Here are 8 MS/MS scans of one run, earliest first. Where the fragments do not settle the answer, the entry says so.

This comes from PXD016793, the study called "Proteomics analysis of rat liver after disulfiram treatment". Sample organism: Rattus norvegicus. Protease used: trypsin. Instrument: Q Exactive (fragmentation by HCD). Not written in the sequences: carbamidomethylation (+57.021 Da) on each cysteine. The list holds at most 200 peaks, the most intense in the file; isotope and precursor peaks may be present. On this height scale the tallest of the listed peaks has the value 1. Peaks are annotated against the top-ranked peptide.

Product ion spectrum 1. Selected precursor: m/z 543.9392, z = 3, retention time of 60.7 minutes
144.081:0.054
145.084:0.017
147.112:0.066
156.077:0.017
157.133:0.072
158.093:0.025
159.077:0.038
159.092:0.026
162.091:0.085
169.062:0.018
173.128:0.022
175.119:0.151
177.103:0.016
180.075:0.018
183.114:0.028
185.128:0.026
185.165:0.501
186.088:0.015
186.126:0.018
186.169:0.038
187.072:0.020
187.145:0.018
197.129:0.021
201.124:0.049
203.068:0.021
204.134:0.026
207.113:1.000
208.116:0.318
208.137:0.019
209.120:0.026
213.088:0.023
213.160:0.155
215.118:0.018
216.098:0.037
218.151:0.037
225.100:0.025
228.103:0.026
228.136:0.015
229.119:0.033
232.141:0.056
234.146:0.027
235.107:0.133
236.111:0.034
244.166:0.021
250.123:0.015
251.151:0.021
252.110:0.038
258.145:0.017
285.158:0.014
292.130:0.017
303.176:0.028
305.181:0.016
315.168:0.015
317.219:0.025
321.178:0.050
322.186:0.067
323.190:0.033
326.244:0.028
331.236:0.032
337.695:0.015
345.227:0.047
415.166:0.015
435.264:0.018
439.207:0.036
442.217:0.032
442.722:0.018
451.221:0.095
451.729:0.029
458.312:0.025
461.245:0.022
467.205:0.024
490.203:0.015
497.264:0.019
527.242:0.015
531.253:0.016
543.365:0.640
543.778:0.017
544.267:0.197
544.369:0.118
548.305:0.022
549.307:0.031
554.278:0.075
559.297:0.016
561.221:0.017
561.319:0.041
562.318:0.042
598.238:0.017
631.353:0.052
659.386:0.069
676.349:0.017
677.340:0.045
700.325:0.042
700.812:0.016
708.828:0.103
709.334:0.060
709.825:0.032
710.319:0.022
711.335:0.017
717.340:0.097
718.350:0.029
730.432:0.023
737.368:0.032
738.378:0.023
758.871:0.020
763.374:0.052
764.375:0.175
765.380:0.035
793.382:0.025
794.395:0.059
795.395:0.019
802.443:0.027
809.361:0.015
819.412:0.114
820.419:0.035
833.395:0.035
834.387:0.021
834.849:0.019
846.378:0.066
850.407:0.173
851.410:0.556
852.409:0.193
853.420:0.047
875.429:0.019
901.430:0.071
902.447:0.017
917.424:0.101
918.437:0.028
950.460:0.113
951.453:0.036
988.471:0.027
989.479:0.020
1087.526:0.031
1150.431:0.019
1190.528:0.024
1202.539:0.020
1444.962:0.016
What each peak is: y1 +R at 175.119 | y2 +G at 232.141 | y3 +I at 345.227 | y4 +I at 458.312 | y7 +GGS at 659.386 | y8 +C at 819.412 | y9 +M at 950.460 | y10 +H at 1087.526 | y13(2+) +SQN at 708.828 | b2 +LV at 213.160 | y1-NH3 at 158.093 | y2-NH3 at 215.118 | y13-NH3(2+) at 700.325 | b7-NH3 at 793.382 | a2 at 185.165 | internal GSI at 258.145 | internal VSQ at 315.168 | internal SQNH at 467.205 | a2 13C at 186.169 | y13(2+) 13C at 709.334 | y8 13C at 820.419
Putative IDs:
1. LVSQNHMCGGSIIGR isolated at M+1 | 99%
Molecular formula: C66H113N23O21S2
Calculated monoisotopic mass: 1627.7923 Da
Explained intensity: 20%
Backbone bonds with an ion: 9 of 14
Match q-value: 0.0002
Protein: Plasma kallikrein (Klkb1, P14272)

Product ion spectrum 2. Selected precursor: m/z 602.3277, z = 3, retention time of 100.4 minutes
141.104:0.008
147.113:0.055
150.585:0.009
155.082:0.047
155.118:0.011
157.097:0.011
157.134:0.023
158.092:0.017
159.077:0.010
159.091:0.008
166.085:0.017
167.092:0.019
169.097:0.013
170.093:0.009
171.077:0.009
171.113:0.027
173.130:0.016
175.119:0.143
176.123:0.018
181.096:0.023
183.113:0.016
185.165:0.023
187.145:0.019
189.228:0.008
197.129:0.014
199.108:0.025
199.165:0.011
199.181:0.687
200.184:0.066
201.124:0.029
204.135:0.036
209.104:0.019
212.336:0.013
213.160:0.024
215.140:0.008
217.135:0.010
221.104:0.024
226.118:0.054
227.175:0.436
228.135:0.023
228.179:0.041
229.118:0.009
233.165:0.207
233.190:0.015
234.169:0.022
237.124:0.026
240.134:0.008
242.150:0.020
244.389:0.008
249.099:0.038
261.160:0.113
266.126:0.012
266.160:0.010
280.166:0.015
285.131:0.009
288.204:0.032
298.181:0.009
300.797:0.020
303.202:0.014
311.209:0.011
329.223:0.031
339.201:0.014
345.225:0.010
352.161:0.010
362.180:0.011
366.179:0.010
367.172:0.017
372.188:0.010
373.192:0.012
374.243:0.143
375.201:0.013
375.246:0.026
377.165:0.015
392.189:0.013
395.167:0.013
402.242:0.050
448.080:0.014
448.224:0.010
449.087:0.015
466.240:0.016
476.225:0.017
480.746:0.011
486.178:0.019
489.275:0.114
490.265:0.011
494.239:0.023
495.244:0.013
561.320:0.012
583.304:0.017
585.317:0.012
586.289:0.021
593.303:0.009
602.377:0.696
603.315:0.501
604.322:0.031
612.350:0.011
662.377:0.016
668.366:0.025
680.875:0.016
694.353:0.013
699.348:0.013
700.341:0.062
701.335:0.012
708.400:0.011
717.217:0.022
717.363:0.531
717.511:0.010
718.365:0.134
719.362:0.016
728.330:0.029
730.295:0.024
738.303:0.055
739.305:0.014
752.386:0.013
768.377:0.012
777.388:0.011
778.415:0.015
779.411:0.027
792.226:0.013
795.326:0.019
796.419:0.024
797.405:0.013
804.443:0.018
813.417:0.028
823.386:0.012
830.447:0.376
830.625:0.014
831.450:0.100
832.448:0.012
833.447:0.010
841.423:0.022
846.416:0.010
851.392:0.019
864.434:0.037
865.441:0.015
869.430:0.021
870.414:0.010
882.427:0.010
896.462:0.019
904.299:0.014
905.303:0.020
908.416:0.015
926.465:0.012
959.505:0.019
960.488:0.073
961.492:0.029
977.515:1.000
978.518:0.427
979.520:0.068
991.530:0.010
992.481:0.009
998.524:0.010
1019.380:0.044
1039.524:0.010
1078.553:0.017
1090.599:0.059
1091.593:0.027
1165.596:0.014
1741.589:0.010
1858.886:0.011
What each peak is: y1 +K at 147.113 | y2 +G at 204.135 | y3 +V at 303.202 | y5(2+) +EV at 266.160 | y6 +H at 668.366 | y7 +Q at 796.419 | y11(2+) at 612.350 | y12(2+) +H at 680.875 | b2 +PT at 199.108 | b3 +V at 298.181 | b7(2+) at 392.189 | b8 +L at 896.462 | y7-H2O at 778.415 | y7-NH3 at 779.411 | b2-H2O at 181.096 | b3-H2O at 280.166 | b9-H2O at 991.530 | a2 at 171.113
Putative IDs:
1. PTVFHSNLIQHEVVGK | 75%

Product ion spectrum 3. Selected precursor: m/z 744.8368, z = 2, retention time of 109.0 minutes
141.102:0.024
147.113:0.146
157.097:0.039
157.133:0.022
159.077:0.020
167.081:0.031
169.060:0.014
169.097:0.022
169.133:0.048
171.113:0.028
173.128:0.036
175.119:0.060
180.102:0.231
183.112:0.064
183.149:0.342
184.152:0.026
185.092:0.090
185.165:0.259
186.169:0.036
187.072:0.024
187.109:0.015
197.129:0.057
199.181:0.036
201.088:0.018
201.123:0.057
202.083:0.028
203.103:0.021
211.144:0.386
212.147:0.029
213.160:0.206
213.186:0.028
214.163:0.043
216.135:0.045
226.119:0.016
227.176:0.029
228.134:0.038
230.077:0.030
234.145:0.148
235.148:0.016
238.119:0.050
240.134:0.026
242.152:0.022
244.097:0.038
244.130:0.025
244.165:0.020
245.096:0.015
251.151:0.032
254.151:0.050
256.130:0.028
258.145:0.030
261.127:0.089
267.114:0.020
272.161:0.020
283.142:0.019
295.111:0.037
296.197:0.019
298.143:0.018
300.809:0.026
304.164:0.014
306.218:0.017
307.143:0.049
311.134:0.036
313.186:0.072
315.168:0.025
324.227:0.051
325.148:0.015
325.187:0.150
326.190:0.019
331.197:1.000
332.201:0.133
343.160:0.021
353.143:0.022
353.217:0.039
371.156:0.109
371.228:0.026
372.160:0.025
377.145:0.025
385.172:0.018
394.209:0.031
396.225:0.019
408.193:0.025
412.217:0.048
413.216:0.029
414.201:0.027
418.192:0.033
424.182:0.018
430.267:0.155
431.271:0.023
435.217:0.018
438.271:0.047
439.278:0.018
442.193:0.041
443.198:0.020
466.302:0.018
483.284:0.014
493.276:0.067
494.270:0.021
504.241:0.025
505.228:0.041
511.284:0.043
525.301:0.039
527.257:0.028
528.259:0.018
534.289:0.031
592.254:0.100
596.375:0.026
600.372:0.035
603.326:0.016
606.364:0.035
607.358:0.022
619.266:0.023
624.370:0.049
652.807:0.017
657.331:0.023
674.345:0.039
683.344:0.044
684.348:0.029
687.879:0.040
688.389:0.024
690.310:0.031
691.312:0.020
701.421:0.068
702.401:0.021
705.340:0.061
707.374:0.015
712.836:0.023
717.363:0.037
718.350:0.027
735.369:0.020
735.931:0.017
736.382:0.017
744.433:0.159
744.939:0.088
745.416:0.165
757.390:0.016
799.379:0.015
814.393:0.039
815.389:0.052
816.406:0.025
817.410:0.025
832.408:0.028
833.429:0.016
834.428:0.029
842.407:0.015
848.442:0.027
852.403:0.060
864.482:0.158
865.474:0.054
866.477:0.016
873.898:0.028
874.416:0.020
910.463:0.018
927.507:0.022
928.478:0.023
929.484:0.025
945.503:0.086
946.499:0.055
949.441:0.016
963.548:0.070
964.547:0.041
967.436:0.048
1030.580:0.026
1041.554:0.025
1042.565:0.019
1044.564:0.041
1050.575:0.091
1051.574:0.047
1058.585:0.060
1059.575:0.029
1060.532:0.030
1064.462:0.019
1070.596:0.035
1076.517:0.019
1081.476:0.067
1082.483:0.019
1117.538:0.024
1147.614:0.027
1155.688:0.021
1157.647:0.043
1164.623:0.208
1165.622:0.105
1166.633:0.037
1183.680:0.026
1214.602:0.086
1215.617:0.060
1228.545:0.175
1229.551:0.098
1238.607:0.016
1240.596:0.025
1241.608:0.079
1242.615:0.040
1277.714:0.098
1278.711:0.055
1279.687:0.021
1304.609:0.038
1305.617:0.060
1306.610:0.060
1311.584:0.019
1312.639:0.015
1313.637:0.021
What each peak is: y1 +K at 147.113 | y2 +D(-18.01) at 244.130 | y4 +SS at 418.192 | y5 +S at 505.228 | y6 +S at 592.254 | y7 +L at 705.340 | y8 +F at 852.403 | y9 +D at 967.436 | y10 +N at 1081.476 | y11 +F at 1228.545 | b2 +LM(+15.99) at 261.127 | b3 +F at 408.193 | y2-H2O at 226.119 | y12-CH4SO at 1311.584 | b2-CH4SO at 197.129 | prec-CH4SO(2+) at 712.836 | y10 13C at 1082.483 | y11 13C at 1229.551
Putative IDs:
1. LM(+15.99)FNDFLSSSSD(-18.01)K | 20%
2. LM(+15.99)FNDFLSSS(-18.01)SDK | 10%
3. LM(+15.99)FNDFLSSSS(-18.01)DK | 10%
These differ only in where the modification sits.

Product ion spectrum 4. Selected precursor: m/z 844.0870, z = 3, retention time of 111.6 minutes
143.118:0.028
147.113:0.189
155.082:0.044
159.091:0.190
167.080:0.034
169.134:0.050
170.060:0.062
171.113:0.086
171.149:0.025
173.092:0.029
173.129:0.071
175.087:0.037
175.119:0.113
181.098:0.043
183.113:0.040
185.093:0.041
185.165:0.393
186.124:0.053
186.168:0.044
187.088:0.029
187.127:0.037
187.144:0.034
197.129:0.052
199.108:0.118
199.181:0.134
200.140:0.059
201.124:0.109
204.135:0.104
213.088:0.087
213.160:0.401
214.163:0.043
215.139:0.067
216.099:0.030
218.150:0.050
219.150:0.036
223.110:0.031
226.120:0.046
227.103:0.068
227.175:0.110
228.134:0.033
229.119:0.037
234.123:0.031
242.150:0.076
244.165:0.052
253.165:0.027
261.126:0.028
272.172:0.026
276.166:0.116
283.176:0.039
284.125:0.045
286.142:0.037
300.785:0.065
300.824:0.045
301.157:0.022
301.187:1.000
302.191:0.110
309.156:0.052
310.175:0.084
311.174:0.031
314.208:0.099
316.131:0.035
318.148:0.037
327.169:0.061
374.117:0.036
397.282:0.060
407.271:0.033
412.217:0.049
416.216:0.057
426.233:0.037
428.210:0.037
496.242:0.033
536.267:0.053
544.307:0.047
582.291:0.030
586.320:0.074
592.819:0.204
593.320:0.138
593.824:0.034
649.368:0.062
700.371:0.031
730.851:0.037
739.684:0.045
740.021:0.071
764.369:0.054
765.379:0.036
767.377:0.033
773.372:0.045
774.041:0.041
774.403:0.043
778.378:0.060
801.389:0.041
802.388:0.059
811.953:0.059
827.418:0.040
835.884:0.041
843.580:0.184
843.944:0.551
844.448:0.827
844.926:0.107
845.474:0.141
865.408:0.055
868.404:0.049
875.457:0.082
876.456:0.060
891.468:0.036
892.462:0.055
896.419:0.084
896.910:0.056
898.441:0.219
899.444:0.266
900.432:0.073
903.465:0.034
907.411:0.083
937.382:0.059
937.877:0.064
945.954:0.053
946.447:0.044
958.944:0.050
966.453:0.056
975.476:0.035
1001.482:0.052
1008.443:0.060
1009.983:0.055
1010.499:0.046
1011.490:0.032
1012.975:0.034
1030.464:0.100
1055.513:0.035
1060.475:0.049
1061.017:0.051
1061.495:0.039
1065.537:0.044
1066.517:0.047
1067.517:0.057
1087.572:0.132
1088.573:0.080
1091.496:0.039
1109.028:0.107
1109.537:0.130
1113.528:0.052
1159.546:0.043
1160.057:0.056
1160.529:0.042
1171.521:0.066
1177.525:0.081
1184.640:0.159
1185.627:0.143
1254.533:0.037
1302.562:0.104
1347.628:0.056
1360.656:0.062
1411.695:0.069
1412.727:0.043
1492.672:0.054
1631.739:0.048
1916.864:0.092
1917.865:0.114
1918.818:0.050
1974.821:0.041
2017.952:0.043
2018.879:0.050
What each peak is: y1 +K at 147.113 | y2 +G at 204.135 | y3 +P at 301.187 | y4 +D at 416.216 | y6 +GL at 586.320 | y16(2+) at 896.419 | y17(2+) +V at 945.954 | y18(2+) +Q at 1009.983 | y20(2+) +PT at 1109.028 | y21(3+) +T at 773.372 | b2 +VL at 213.160 | b3 +T at 314.208 | b18(2+) at 1001.482 | y2-H2O at 186.124 | y3-H2O at 283.176 | a2 at 185.165 | internal DGL at 286.142 | internal PTQ-H2O at 309.156 | internal PTQ at 327.169 | internal PTQV at 426.233 | immonium W at 159.091 | a2 13C at 186.168 | b2 13C at 214.163 | y3 13C at 302.191 | y20(2+) 13C at 1109.537
Putative IDs:
1. VLTPTQVMNRPSSISW(+31.99)DGLDPGK | 55%
2. VLTPTQVM(+31.99)NRPSSISWDGLDPGK | 30%
These differ only in where the modification sits.
Protein: Phosphatidylethanolamine-binding protein 1 (Pebp1, P31044)

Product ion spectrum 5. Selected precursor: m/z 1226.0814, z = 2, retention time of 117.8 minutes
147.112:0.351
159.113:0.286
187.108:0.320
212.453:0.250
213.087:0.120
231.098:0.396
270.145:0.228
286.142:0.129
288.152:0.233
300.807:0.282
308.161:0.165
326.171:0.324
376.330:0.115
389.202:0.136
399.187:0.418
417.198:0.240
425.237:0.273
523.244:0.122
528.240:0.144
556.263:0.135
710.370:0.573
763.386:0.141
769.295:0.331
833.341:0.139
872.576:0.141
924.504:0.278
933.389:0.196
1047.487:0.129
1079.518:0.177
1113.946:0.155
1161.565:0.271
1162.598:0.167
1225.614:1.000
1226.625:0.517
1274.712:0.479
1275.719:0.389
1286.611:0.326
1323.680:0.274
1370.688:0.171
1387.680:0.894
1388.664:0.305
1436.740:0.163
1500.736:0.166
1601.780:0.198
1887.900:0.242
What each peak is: y1 +K at 147.112 | y11 at 1286.611 | y12 +T at 1387.680 | y13 +I at 1500.736 | y14 +T at 1601.780 | y17 +NGD at 1887.900 | b2 +SV at 187.108 | b3 +T at 288.152 | b4 +E at 417.198 | b3-H2O at 270.145 | b4-H2O at 399.187 | b8-NH3 at 833.341 | b9-H2O at 933.389 | a2 at 159.113 | a4 at 389.202 | internal TE-H2O at 213.087 | internal TE at 231.098
Putative IDs:
1. SVTEFNGDTITNTM(+31.99)TLGDIVYK | 35%

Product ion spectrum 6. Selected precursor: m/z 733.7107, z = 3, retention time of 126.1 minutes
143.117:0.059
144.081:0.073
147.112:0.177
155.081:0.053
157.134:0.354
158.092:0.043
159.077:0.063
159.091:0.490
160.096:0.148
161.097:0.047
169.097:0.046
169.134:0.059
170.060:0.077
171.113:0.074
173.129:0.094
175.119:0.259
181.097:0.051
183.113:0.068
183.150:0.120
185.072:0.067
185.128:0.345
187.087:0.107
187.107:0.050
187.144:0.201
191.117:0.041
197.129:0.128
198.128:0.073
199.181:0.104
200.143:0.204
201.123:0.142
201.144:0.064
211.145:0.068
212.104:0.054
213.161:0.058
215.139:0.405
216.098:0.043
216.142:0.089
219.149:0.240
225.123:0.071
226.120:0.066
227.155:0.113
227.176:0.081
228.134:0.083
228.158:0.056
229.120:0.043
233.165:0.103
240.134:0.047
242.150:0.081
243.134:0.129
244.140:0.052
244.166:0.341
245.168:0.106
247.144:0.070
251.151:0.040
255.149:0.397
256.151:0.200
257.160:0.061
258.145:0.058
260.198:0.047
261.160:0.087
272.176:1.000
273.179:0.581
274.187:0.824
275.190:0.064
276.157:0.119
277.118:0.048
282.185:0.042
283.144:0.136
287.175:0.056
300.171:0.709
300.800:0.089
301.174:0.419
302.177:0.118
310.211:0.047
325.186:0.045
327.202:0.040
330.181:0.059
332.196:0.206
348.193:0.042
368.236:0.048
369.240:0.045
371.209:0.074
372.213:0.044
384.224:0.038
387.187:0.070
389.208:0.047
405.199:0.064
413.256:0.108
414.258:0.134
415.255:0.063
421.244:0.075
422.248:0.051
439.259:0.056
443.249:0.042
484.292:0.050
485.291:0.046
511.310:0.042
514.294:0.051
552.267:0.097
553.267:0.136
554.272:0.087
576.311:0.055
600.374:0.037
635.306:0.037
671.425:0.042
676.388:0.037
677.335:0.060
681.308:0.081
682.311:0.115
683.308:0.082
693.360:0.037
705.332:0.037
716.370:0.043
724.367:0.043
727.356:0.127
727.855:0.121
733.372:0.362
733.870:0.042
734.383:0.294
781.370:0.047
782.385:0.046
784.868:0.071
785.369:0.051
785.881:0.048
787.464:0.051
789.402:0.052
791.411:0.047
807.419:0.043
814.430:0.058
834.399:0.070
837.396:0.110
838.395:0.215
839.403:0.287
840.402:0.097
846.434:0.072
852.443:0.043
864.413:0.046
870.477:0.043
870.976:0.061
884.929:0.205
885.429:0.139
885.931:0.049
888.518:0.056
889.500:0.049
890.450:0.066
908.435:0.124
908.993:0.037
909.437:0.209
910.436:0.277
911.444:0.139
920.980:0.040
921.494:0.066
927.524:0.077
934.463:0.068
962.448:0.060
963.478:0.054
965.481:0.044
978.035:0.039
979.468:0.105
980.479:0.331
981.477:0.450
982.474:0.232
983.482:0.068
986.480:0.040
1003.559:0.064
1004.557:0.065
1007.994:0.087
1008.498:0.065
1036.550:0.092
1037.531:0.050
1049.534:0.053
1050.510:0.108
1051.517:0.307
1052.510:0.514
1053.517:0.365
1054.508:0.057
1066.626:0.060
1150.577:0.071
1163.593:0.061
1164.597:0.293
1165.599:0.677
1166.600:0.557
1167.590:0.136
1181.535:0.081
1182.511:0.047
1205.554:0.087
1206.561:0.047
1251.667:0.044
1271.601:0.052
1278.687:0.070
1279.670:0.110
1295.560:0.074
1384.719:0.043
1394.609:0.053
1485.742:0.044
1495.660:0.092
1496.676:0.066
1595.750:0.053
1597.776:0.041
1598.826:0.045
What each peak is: y1 +R at 175.119 | y2 +V at 274.187 | y8 at 979.468 | y12(2+) at 727.356 | y13(2+) +D at 784.868 | y14(2+) +V at 834.399 | y15(2+) +T at 884.929 | y16(2+) +V at 934.463 | y17(2+) +F at 1007.994 | b2 +AI at 185.128 | b3 +F at 332.196 | y1-NH3 at 158.092 | y2-NH3 at 257.160 | y6-H2O at 789.402 | b4-H2O at 413.256 | a2 at 157.134 | y2 13C at 275.190 | y12(2+) 13C at 727.855 | y13(2+) 13C at 785.369 | y15(2+) 13C at 885.429 | y15(2+) 13C2 at 885.931 | y17(2+) 13C at 1008.498
Putative IDs:
1. AIFVTVDTPYLGN(+0.98)RFDDVR | 90%
Molecular formula: C100H151N25O31
Calculated monoisotopic mass: 2198.1008 Da
Explained intensity: 14%
Backbone bonds with an ion: 9 of 18
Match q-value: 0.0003
Protein: 2-Hydroxyacid oxidase 1 (Hao1, B0BNF9)

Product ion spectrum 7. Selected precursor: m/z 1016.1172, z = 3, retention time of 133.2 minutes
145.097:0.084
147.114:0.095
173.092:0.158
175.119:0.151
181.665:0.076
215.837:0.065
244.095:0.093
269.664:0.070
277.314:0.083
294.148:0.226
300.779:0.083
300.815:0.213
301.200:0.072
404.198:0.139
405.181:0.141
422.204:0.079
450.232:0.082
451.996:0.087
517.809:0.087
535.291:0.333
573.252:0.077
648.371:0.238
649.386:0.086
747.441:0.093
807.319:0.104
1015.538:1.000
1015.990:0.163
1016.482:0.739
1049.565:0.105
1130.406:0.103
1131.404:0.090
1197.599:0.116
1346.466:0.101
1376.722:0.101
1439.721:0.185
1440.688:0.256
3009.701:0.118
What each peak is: y1 +K at 147.114 | y2 +M(+15.99) at 294.148 | y3 +Q at 422.204 | y4 +L at 535.291 | y5 +I at 648.371 | y6 +V at 747.441 | y9 +SNT at 1049.565 | y13 at 1439.721 | b2 +TA at 173.092 | b8 at 807.319 | b10 +CY at 1130.406 | y3-H2O at 404.198 | y3-NH3 at 405.181 | a2 at 145.097 | internal GGE at 244.095 | b10 13C at 1131.404
Putative IDs:
1. TASPDGYDCYFDNVGGEFSNTVILQM(+15.99)K isolated at M+2 | 90%
Molecular formula: C132H194N32O47S2
Calculated monoisotopic mass: 3043.3216 Da
Explained intensity: 37%
Backbone bonds with an ion: 11 of 26
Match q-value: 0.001

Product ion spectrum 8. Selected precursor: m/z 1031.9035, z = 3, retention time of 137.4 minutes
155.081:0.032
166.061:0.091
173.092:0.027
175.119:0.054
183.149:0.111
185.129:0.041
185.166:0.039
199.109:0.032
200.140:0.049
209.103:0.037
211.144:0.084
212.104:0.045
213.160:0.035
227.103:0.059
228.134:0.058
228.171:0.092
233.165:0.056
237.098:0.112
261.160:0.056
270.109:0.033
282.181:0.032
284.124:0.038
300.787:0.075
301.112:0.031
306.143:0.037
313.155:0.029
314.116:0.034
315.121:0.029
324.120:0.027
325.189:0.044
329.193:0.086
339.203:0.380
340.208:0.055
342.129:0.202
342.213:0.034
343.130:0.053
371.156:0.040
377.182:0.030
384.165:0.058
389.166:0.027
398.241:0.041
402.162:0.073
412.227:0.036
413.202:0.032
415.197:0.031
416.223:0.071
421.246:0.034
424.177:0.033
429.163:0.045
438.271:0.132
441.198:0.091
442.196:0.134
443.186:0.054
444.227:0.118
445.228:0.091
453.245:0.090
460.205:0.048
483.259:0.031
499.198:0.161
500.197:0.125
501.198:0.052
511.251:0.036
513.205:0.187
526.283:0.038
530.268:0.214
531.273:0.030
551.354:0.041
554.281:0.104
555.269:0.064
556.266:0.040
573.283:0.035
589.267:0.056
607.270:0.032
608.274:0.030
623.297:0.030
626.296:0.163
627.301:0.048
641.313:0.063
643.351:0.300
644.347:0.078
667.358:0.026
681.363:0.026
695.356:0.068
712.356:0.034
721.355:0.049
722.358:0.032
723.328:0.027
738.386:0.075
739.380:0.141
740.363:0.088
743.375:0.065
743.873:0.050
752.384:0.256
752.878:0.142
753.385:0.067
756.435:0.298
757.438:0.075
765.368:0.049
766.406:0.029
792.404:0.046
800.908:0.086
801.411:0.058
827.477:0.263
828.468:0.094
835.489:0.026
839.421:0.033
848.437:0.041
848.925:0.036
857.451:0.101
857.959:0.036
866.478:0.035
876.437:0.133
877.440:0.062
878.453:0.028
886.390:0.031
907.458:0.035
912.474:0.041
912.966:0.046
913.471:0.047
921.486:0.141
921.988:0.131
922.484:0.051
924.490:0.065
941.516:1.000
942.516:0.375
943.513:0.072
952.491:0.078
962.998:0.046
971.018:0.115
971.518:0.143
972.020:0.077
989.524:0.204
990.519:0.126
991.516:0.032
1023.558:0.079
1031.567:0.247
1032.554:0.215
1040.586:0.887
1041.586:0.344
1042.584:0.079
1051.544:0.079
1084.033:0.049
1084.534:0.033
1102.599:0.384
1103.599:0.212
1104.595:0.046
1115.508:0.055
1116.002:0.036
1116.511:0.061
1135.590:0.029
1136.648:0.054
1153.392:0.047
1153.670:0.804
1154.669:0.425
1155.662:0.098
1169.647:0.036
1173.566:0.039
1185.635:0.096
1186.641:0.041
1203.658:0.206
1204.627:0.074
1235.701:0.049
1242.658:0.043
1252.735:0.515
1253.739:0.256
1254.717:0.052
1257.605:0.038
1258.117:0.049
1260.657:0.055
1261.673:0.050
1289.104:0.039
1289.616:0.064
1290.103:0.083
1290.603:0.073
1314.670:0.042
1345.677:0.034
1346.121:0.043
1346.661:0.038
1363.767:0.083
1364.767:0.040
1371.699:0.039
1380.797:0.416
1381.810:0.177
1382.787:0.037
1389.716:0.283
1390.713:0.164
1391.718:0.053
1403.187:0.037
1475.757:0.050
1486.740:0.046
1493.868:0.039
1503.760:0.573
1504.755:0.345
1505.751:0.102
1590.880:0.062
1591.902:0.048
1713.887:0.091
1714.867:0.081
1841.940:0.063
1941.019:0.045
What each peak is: y1 +R at 175.119 | y3 +GP at 329.193 | y4 +S at 416.223 | y5 +N at 530.268 | y6 +I at 643.351 | y7 +I at 756.435 | y8 +A at 827.477 | y9 +N at 941.516 | y10 +V at 1040.586 | y11 +L at 1153.670 | y12 +V at 1252.735 | y13 +Q at 1380.797 | y14 +L at 1493.868 | b1 +(+27.99)-H at 166.061 | b2 +A at 237.098 | b3 +F at 384.165 | b4 +E at 513.205 | b5 +I at 626.296 | b6 +I at 739.380 | b7 +H at 876.437 | b8 +L at 989.524 | b9 +L at 1102.599 | b10 +T at 1203.658 | b11 +G at 1260.657 | b12 +E at 1389.716 | b12(2+) at 695.356 | b13 +N at 1503.760 | b13(2+) at 752.384 | b14(2+) +P at 800.908 | b15 +L at 1713.887 | b15(2+) at 857.451 | b16 +Q at 1841.940 | b16(2+) at 921.486 | b17 +V at 1941.019 | b17(2+) at 971.018 | b21(2+) at 1169.647 | y9-NH3 at 924.490 | y10-NH3 at 1023.558 | y11-NH3 at 1136.648 | y12-NH3 at 1235.701 | y13-NH3 at 1363.767 | b10-H2O at 1185.635 | b11-H2O at 1242.658 | b12-H2O at 1371.699 | b13-NH3 at 1486.740 | b13-H2O(2+) at 743.375 | b14-NH3(2+) at 792.404 | b15-H2O(2+) at 848.437 | b16-H2O(2+) at 912.474 | a2 at 209.103 | a13 at 1475.757 | internal GP at 155.081 | internal PL-CO at 183.149 | internal AI at 185.129 | internal VL-CO at 185.166 | internal QV-CO at 200.140 | internal PL at 211.144 | internal NP at 212.104 | internal VL at 213.160 | internal QV at 228.134 | internal GEN at 301.112 | internal NPL at 325.189 | internal PLQ at 339.203 | internal LVNA at 398.241 | internal TGEN at 402.162 | internal PLQV at 438.271 | internal NPLQ at 453.245 | internal PLQVL at 551.354 | internal PLQ 13C at 340.208 | y5 13C at 531.273 | b5 13C at 627.301 | b13-H2O(2+) 13C at 743.873 | y7 13C at 757.438 | b14(2+) 13C at 801.411 | b15(2+) 13C at 857.959 | b7 13C at 877.440 | b16(2+) 13C at 921.988 | b16(2+) 13C2 at 922.484 | y9 13C at 942.516 | y9 13C2 at 943.513 | b17(2+) 13C at 971.518 | b17(2+) 13C2 at 972.020 | b8 13C at 990.519 | b8 13C2 at 991.516 | y10 13C at 1041.586 | y10 13C2 at 1042.584 | b9 13C at 1103.599 | b9 13C2 at 1104.595 | y11 13C at 1154.669 | b10-H2O 13C at 1186.641 | y12 13C at 1253.739 | y13-NH3 13C at 1364.767 | y13 13C at 1381.810 | b12 13C at 1390.713 | b12 13C2 at 1391.718 | b13 13C at 1504.755 | b13 13C2 at 1505.751
Putative IDs:
1. (+27.99)-HAFEIIHLLTGENPLQVLVNAIINSGPR | 70%